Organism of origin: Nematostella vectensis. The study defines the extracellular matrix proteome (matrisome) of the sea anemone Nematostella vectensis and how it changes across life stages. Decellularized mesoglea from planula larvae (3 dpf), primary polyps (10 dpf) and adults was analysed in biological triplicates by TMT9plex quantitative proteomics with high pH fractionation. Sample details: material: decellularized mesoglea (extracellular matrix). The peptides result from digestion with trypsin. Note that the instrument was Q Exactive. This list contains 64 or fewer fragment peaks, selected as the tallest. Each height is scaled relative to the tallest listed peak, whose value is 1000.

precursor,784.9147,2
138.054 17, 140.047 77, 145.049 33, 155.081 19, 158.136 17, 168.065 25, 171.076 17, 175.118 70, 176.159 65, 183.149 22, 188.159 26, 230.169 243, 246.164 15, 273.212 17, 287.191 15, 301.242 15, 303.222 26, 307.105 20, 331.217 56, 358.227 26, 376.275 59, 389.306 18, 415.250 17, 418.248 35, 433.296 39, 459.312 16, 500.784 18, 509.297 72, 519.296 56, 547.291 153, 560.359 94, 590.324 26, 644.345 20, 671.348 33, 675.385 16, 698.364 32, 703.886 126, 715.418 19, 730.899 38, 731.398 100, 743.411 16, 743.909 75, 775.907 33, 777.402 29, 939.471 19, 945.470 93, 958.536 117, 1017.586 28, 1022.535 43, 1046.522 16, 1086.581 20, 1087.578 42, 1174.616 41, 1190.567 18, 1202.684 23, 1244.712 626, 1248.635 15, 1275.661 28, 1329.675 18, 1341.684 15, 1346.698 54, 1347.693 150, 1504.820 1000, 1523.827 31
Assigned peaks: 376.275 y1 +K[TMT6plex], 1022.535 y7, 331.217 b1 +[TMT6plex]-T, 418.248 b2 +S, 547.291 b3 +E, 644.345 b4 +P, 743.411 b5 +V, 945.470 b7 +SD, 1046.522 b8 +T, 459.312 y2-CH4SO, 560.359 y3-CH4SO, 675.385 y4-CH4SO, 958.536 y7-CH4SO, 1087.578 y8-CH4SO, 1174.616 y9-CH4SO, 303.222 a1, 519.296 a3, 715.418 a5, 775.907 p-H2O^2+, 230.169 intact tag
Leading candidate: [TMT6plex]-TSEPVSDTM[Oxidation]K[TMT6plex]
Match probability: 0.90
Runners-up: n/a
Mods: a TMT 6/10/11-plex tag on the N-terminus, oxidation on M9 and a TMT 6/10/11-plex tag on K10
Share of listed intensity explained: 27%
Bond coverage: 8 of 9
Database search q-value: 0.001
Protein: Uncharacterized protein (NEMVEDRAFT_v1g236748, A7RYG0)
Protein positions: 616-625
Protein's organism: Nematostella vectensis